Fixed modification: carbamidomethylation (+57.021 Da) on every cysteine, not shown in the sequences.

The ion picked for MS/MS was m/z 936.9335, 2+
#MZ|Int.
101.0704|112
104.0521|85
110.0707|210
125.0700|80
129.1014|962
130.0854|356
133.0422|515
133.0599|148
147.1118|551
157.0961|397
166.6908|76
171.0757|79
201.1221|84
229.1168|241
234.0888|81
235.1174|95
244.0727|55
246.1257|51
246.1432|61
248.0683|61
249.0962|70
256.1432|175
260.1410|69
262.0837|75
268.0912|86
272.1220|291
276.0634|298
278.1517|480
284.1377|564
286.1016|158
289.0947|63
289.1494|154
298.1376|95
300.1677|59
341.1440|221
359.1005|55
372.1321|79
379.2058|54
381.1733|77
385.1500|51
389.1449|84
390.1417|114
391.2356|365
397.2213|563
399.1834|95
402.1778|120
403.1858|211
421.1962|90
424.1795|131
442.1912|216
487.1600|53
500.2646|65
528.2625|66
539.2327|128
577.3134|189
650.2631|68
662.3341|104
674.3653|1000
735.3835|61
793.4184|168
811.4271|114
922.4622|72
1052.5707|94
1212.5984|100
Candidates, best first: {"(+43.01)-LDCTQCLQHPWLMK": 0.99}
Modifications: carbamylation on the N-terminus
Precursor error: +2.3 ppm
Cleavages seen: 10 of 13
Protein: Myosin light chain kinase, smooth muscle (MYLK, Q15746)
Location: 1708-1721
Organism: Homo sapiens
Precursor neutral mass: 1871.852 Da
What each peak is: 101.0704 immonium Q | 104.0521 immonium M | 110.0707 immonium H | 129.1014 a1 | 130.0854 y1-NH3 | 133.0422 immonium C(cam) | 147.1118 y1 | 157.0961 b1 | 234.0888 int CT-CO | 235.1174 int HP | 244.0727 int CT-H2O | 248.0683 int DC-CO | 256.1432 int PW-CO | 260.1410 y2-H2O | 262.0837 int CT | 272.1220 b2 | 276.0634 int DC | 278.1517 y2 | 284.1377 int PW | 289.0947 int QC | 300.1677 int WL | 372.1321 int CTQ-H2O | 379.2058 int LQH | 390.1417 int CTQ | 391.2356 y3 | 397.2213 int PWL | 402.1778 int QCL | 421.1962 int HPW | 528.2625 int PWLM | 539.2327 int CLQH | 577.3134 y4 | 674.3653 y5 | 811.4271 y6 | 922.4622 y7-NH3 | 1052.5707 y8 | 1212.5984 y9

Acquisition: The sample derives from Homo sapiens. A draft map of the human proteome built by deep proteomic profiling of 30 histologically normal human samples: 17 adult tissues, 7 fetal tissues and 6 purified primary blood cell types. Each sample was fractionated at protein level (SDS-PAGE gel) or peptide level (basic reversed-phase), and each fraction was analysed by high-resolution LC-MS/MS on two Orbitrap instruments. Conditions of this sample: clinical group: histologically normal; time: adult; material: platelets; extract: basic reversed-phase peptide fractionation; method: basic reversed-phase fractionation, LTQ Orbitrap Velos; fraction: 17. Digested with trypsin. Acquired with HCD fragmentation.